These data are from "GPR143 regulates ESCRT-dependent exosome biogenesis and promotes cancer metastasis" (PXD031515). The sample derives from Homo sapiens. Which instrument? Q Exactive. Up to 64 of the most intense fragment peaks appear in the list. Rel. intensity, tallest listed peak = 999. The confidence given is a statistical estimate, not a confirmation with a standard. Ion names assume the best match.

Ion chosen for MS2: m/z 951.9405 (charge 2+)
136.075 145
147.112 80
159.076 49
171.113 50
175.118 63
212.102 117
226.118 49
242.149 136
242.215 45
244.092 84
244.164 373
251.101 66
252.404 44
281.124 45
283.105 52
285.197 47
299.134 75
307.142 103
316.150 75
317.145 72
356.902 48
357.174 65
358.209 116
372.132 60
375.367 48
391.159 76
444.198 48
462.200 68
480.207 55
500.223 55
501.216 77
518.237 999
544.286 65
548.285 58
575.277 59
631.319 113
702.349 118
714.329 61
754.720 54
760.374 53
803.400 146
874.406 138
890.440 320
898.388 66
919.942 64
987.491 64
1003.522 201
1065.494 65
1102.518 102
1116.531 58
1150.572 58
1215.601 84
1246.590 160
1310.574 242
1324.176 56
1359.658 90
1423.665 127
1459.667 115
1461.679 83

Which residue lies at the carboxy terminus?
Lysine, symbol K.

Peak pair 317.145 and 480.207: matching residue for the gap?
gap=163.062; residue=tyrosine (Y); residue mass=163.063

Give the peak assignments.
147.11 -> y1, 244.16 -> y2, 358.21 -> y3, 544.29 -> y4, 702.35 -> y6, 803.40 -> y7, 890.44 -> y8, 1003.52 -> y9, 1310.57 -> y11, 1423.67 -> y12, 159.08 -> b2, 317.15 -> b4, 480.21 -> b5, 1246.59 -> y11-CH4SO, 1359.66 -> y12-CH4SO, 212.10 -> b3-H2O, 299.13 -> b4-H2O, 462.20 -> b5-H2O, 575.28 -> b6-H2O, 919.94 -> precursor-CH4SO++, 136.08 -> imm. Y

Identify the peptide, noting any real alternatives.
{"GTASYLC[Carbamidomethyl]M[Oxidation]ISTGTWNPK": "very strong, 99%"}

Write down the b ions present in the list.
b2, b4 and b5.

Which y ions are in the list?
y1, y2, y3, y4, y6, y7, y8, y9, y11 and y12.

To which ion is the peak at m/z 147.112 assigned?
Assignment for m/z 147.112: y1, i.e. the last residue (K), charge 1+.